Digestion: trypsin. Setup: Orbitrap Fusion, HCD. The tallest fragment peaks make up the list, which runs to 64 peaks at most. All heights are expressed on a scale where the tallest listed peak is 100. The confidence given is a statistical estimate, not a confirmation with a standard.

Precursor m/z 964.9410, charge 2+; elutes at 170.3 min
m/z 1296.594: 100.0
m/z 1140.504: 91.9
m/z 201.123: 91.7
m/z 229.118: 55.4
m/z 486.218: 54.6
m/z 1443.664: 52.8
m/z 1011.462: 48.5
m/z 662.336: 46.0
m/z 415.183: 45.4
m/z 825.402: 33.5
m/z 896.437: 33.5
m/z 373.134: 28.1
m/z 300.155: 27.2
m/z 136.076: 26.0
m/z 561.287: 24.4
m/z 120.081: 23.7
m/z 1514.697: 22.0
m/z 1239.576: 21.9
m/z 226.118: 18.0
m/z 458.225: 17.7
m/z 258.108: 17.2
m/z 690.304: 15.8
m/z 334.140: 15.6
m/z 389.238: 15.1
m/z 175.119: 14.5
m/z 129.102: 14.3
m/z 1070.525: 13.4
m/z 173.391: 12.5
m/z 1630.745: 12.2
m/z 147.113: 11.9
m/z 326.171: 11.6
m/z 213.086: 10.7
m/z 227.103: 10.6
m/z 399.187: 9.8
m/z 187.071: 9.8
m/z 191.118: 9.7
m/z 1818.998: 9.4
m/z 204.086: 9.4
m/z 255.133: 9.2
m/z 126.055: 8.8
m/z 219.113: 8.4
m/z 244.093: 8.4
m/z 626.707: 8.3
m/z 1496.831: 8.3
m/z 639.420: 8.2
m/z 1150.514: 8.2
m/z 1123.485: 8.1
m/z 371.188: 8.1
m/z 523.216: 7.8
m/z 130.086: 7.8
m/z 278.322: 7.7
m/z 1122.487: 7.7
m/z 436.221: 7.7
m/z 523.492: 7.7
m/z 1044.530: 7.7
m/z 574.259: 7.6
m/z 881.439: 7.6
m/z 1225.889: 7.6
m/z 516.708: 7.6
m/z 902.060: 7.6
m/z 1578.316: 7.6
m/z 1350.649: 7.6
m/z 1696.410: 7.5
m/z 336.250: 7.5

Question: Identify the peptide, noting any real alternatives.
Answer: {"DIADAFGVEDAYTGDLEK": "very strong"}

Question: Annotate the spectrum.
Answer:
mz,ion
1296.594,y12
1140.504,y10
201.123,a2
229.118,b2
486.218,b5
1443.664,y13
1011.462,y9
662.336,y6
415.183,b4
825.402,y7
896.437,y8
300.155,b3
136.076,immonium Y
561.287,y5
120.081,immonium F
1514.697,y14
1239.576,y11
458.225,a5
258.108,internal ADA
690.304,b7
334.140,internal DAF
389.238,y3
129.102,y1-H2O
147.113,y1
187.071,internal AD
191.118,internal AF-CO
219.113,internal AF
1123.485,y10-NH3
130.086,y1-NH3
1122.487,y10-H2O

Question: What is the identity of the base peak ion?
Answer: At m/z 1296.594: y12, corresponding to the last 12 residues (GVEDAYTGDLEK), charge 1+.